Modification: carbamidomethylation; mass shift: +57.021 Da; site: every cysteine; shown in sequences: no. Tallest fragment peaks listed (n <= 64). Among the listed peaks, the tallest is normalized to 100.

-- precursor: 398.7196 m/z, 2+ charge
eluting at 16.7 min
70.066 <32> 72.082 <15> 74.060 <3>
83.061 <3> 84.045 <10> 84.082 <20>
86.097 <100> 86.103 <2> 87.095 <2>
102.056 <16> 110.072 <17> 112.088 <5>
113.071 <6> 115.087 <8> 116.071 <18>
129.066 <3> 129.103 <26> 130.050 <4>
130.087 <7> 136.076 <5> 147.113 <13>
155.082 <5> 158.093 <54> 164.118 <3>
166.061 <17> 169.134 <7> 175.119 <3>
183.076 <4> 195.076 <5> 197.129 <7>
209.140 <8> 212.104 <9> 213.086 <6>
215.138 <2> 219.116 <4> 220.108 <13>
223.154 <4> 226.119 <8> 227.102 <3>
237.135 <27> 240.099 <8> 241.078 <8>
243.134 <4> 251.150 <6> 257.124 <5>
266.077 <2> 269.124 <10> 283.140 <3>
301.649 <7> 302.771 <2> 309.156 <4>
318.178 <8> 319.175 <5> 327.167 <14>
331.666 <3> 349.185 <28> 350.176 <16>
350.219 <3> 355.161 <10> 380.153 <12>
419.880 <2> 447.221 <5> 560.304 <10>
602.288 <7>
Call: VHLEGNK, 99%
Formula: C34H57N11O11
Monoisotopic mass: 795.4239 Da
Bond coverage: 5 of 6
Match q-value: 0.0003
Species: Drosophila melanogaster
Residues whose order the peaks leave open: G5-N6
Peak labels: 72.082 is immonium V, 84.045 is immonium E-H2O, 84.082 is immonium K-NH3, 86.097 is immonium L/I, 102.056 is immonium E, 110.072 is immonium H, 129.103 is y1-H2O, 130.087 is y1-NH3, 147.113 is y1, 209.140 is a2, 237.135 is b2, 318.178 is y3, 349.185 is y6++, 350.219 is b3, 447.221 is y4, 560.304 is y5

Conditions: Sample species: Drosophila melanogaster. The sample: material: flight muscle. Protease: trypsin. Fragmentation: HCD; instrument: Q Exactive HF.